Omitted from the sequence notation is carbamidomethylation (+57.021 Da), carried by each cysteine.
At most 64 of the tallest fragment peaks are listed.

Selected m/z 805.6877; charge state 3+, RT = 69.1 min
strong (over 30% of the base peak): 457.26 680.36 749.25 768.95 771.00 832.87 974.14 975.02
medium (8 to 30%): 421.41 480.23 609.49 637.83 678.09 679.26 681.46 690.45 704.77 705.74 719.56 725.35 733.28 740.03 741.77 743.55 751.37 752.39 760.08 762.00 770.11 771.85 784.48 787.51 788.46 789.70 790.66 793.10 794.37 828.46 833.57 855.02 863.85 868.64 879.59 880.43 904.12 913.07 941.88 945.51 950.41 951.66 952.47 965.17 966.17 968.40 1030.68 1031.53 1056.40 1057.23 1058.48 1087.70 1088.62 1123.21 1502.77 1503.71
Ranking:
#1 GLANLGYADPEYYAQAAETGFR, carrying a calcium ion in place of two protons (+37.947 Da) at an undetermined site - 90%
Neutral mass: 2414.041 Da
Assigned peaks:
| m/z | ion |
|---|---|
| 457.26 | b9(2+) |
| 480.23 | y4 |
| 680.36 | y6 |
| 681.46 | y6 isotope |
| 733.28 | b13(2+) or y7-H2O |
| 751.37 | y7 |
| 752.39 | y7 isotope |
| 768.95 | b14(2+) |
| 828.46 | y14(2+) |
| 832.87 | b15(2+) |
| 855.02 | y15-H2O(2+) |
| 863.85 | y15(2+) |
| 868.64 | b16(2+) |
| 904.12 | b17(2+) |
| 945.51 | y16(2+) |
| 950.41 | y9 |
| 968.40 | b18(2+) |
| 974.14 | y17(2+) |
| 1030.68 | y18(2+) |
| 1087.70 | y19(2+) |
| 1123.21 | y20(2+) |
| 1502.77 | y13 |
| 1503.71 | y13 isotope |

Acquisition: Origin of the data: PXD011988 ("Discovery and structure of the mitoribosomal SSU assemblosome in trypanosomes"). Taxonomy: Trypanosoma brucei brucei TREU927. Affinity-purified small subunit assembly intermediate of the Trypanosoma brucei mitochondrial ribosome was analysed by LC-MS/MS to inventory mitoribosomal proteins and maturation factors. The inventory supported a cryo-EM structure. No comparison groups are designed. Conditions of this sample: strain: TREU927; material: affinity-purified mitoribosomal small subunit assembly intermediate. The proteins had been digested by trypsin. Note that the instrument was LTQ Orbitrap Elite. The fragment scans are low resolution (about ±0.5 m/z).